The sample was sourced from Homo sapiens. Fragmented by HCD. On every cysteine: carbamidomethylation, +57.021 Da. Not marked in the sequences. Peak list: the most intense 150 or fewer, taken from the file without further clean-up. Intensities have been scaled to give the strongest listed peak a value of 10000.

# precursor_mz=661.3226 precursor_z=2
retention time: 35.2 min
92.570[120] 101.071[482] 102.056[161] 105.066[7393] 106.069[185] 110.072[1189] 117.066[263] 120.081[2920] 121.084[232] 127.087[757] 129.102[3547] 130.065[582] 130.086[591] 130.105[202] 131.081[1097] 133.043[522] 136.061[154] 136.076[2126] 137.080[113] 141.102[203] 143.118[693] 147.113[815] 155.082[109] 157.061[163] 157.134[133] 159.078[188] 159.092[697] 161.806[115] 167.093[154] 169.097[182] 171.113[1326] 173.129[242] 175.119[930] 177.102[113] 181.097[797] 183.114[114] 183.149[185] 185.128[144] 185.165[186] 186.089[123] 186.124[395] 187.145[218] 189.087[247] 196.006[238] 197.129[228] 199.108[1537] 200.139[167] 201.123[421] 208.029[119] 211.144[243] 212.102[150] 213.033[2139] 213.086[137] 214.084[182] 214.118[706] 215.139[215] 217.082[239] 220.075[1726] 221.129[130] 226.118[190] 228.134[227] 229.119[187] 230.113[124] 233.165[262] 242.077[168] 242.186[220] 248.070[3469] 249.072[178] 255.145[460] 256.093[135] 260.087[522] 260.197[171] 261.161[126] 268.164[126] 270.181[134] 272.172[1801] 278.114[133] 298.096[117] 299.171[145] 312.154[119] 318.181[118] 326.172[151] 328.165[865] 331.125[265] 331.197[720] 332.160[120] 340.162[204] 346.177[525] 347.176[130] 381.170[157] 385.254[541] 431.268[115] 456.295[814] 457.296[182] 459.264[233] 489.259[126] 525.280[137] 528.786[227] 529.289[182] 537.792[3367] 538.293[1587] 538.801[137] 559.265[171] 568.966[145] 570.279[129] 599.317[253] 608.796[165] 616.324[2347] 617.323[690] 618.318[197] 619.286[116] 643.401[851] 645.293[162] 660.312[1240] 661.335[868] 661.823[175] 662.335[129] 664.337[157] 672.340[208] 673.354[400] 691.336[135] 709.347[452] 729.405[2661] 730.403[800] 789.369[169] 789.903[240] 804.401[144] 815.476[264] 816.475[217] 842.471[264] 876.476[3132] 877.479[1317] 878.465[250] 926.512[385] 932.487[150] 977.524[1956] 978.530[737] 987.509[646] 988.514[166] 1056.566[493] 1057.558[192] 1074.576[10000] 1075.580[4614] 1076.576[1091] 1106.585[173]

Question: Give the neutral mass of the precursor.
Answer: Neutral mass: 1320.631 Da; formula: (m/z − 1.00728) × 2.

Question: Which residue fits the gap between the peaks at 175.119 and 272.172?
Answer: For a gap of 97.053, the match is proline (P), with residue mass 97.053.

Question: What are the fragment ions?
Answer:
mz,ion
175.119,y1 +R
272.172,y2 +P
385.254,y3 +L
456.295,y4 +A
616.324,y5 +C
729.405,y6 +L
876.476,y7 +F
977.524,y8 +T
1074.576,y9 +P
537.792,y9(2+)
248.070,b2 +SC
255.145,y2-17
1056.566,y9-18
528.786,y9-18(2+)
608.796,y10-18(2+)
220.075,a2
157.134,AL-28 internal
171.113,PT-28 internal
181.097,PT-18 internal
183.149,LP-28 internal
185.128,AL internal
199.108,PT internal
211.144,LP internal
233.165,FL-28 internal
261.161,FL internal
328.165,PTF-18 internal
346.177,PTF internal
459.264,PTFL internal
120.081,imm. F
133.043,imm. C(cam)
121.084,imm. F isotope
249.072,b2 isotope
457.296,y4 isotope
529.289,y9-18(2+) isotope
538.293,y9(2+) isotope
617.323,y5 isotope
730.403,y6 isotope
877.479,y7 isotope
978.530,y8 isotope
1075.580,y9 isotope
1076.576,y9 2nd isotope

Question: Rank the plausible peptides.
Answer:
  SCPTFLCALPR	near certain

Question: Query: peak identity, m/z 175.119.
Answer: m/z 175.119 is assigned as y1, that is, the last residue (R), charge 1+.

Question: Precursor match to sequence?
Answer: With a calculated m/z of 661.3232, the error comes to -0.9 ppm.

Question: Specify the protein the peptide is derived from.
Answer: ATP synthase mitochondrial F1 complex assembly factor 1 (ATPAF1, Q5TC12), residues 193 to 203.

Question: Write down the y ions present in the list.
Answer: y1, y2, y3, y4, y5, y6, y7, y8 and y9.